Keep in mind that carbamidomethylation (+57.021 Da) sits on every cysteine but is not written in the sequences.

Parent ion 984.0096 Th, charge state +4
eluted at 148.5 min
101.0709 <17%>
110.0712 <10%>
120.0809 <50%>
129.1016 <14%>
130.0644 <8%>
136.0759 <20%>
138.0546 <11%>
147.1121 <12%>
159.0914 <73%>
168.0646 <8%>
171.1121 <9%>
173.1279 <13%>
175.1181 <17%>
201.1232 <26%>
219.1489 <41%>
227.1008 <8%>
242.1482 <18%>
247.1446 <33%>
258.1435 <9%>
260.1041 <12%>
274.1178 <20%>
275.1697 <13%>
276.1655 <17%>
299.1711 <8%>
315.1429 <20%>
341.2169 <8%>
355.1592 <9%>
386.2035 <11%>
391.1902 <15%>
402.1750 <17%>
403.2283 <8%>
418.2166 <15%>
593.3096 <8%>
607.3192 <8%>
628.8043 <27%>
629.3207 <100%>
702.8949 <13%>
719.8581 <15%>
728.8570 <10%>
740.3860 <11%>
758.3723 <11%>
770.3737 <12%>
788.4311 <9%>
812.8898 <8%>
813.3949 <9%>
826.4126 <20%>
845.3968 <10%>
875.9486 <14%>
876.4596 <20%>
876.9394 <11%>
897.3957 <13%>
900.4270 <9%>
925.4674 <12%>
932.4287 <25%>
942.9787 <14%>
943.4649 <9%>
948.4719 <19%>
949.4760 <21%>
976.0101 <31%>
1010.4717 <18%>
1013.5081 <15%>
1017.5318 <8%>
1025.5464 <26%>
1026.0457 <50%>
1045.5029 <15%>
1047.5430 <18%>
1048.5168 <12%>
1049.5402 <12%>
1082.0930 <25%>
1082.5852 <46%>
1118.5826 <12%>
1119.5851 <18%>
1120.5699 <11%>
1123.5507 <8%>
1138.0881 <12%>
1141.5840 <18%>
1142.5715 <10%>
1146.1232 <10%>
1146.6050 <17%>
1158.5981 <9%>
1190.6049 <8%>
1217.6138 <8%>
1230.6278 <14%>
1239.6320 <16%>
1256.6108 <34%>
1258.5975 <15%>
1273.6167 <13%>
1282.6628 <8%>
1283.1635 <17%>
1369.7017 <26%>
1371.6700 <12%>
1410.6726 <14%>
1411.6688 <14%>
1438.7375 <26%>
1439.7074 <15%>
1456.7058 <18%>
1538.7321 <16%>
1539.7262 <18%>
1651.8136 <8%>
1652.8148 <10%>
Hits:
* FVLTAAHCLQDISWQLVTVVLGAHDLLSSEPEQQK (almost certain, 99%)
Modified residues: only the fixed ones; Molecular formula: C176H278N46O54S; Monoisotopic mass: 3932.0142 Da; Error: -1.3 ppm; Cleavages seen: 25 of 34; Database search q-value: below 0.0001; From protein: Myeloblastin (Prtn3, Q61096); Residues: 67-101; Organism: Mus musculus; Order not shown by the fragments: F1-V2, L3-C8, T18-V19, G22-A23, P31-E32
Fragment ions: y5 629.3207 | imm(W) 159.0914 | y19^2 iso1 1026.0457 | imm(F) 120.0809 | y20^2 iso1 1082.5852 | a2 219.1489 | b11 1256.6108 | b2 247.1446 | y18^2 976.0101 | b11^2 628.8043 | int IS 201.1232 | b13-H2O 1438.7375 | y19^2 1025.5464 | b12 1369.7017 | y8 932.4287 | y20^2 1082.0930 | int SW 274.1178 | y15^2 826.4126 | int WQ 315.1429 | b10 1141.5840 | b13 1456.7058 | y14 iso1 1539.7262 | int LQ 242.1482 | int SWQ 402.1750 | y23^2 iso1 1283.1635 | imm(Q) 101.0709 | y14 1538.7321 | b9 1013.5081 | b13-H2O^2 719.8581 | y9 1045.5029 | b13-NH3 1439.7074 | y22-NH3^2 1230.6278 | y1-H2O 129.1016 | y12 iso1 1411.6688 | y12 1410.6726 | y16^2 875.9486 | y11 1273.6167 | int IS-CO 173.1279 | y2 275.1697 | y1 147.1121 | y6 758.3723 | b15-H2O^2 876.9394 | y3-NH3 386.2035 | b13^2 728.8570 | y21^2 1146.1232 | imm(H) 110.0712 | y15 iso1 1652.8148 | y7 845.3968 | y2-NH3 258.1435 | y10 1158.5981 | int LG 171.1121 | b8 900.4270 | b14-NH3^2 813.3949 | int PEQ 355.1592 | int EP 227.1008 | b14-H2O^2 812.8898 | b10-H2O 1123.5507 | y3 403.2283 | y15 1651.8136 | y23^2 1282.6628 | int QLV 341.2169

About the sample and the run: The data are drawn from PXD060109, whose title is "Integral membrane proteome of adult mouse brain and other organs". The material is from Mus musculus. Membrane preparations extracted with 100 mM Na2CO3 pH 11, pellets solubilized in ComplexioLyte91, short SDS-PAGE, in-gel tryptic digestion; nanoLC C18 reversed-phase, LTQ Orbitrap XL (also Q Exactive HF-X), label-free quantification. Sample conditions: genotype: wild type; material: lung; extract: integral membrane fraction (carbonate-extracted); time: adult. Protease: trypsin.